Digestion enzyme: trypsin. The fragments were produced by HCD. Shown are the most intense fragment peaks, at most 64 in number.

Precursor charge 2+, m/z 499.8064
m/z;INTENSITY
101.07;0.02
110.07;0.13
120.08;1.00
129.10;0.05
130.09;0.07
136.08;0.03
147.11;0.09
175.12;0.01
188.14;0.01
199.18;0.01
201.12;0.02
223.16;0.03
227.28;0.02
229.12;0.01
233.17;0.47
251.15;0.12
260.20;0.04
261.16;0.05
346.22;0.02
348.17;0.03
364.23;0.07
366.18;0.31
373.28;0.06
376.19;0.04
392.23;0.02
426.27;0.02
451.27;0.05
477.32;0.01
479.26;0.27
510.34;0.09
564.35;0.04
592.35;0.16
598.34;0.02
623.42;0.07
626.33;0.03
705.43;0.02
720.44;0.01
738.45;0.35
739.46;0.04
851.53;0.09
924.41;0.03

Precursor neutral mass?
Multiplying (m/z − 1.00728) by 2 gives a neutral mass of 997.598 Da.

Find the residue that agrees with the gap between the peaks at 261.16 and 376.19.
The gap equals 115.03 and corresponds to aspartate (D), which has a residue mass of 115.03.

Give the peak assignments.
110.07 imm. H | 120.08 imm. F | 129.10 y1-H2O | 130.09 y1-NH3 | 147.11 y1 | 201.12 int ID-CO | 223.16 int LH-CO | 229.12 int ID | 233.17 a2 | 251.15 int LH | 260.20 y2 | 261.16 b2 | 364.23 int LHL | 366.18 int DLH | 373.28 y3 | 376.19 b3 | 426.27 y7^2 | 477.32 int LHLL | 479.26 int IDLH | 510.34 y4 | 623.42 y5 | 626.33 b5 | 720.44 y6-H2O | 738.45 y6 | 851.53 y7

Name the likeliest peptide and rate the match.
FIDLHLLK - high